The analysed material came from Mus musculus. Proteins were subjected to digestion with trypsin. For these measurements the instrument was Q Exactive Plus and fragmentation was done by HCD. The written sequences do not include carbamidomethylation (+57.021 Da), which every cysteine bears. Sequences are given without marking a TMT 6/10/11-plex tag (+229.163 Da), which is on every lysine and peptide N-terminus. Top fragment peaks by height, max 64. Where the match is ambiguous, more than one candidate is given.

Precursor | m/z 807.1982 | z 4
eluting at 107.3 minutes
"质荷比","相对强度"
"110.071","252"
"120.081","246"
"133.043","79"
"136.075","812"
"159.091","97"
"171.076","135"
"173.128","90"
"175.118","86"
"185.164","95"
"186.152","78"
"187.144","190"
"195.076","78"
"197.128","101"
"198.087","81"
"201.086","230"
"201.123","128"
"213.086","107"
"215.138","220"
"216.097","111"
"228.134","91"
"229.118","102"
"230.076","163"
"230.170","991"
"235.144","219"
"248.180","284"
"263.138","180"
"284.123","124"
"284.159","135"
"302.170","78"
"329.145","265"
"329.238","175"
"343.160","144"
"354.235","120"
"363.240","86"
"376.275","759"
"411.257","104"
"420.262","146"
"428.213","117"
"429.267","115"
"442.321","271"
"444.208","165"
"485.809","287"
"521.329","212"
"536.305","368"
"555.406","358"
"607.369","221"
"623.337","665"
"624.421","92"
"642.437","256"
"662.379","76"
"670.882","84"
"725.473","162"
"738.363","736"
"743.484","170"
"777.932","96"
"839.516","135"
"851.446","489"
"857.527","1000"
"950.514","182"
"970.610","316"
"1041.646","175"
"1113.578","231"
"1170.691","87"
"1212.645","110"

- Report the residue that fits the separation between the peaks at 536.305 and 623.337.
  With a residue mass of 87.032, serine (S) matches the gap of 87.032.

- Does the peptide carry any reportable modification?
  Negative.

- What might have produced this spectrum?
  VILSTNIAETSITINDVVYVIDSCK (99%)

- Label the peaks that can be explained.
  m/z 857.527: b6
m/z 230.170: intact tag
m/z 136.075: imm. Y
m/z 376.275: y1
m/z 738.363: y4
m/z 623.337: y3
m/z 851.446: y5
m/z 536.305: y2
m/z 555.406: b3
m/z 970.610: b7
m/z 442.321: b2
m/z 329.145: int(NDV)
m/z 642.437: b4
m/z 1113.578: y7
m/z 201.086: int(AE)
m/z 215.138: int(IT)
m/z 235.144: int(VY-CO)
m/z 187.144: int(IT-CO)
m/z 950.514: y6
m/z 263.138: int(VY)
m/z 329.238: b1
m/z 1041.646: b8
m/z 743.484: b5
m/z 444.208: int(TIND)
m/z 230.076: int(ND)
m/z 725.473: b5-H2O
m/z 343.160: int(IND)
m/z 839.516: b6-H2O
m/z 284.159: int(LST-H2O)
m/z 201.123: int(LS)
m/z 428.213: int(NIAE)
m/z 216.097: int(TN)
m/z 1212.645: y8
m/z 229.118: int(ID)
m/z 197.128: int(IT-H2O)
m/z 624.421: b4-H2O
m/z 228.134: int(NI)
m/z 173.128: int(LS-CO)
m/z 1170.691: b9
m/z 198.087: int(TN-H2O)
m/z 133.043: imm. C(cam)
m/z 302.170: int(LST)

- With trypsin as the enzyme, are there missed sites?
  No.

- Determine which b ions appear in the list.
  b1, b2, b3, b4, b5, b6, b7, b8 and b9.

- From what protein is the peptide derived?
  ATP-dependent RNA helicase A (Dhx9, O70133), residues 711 to 735.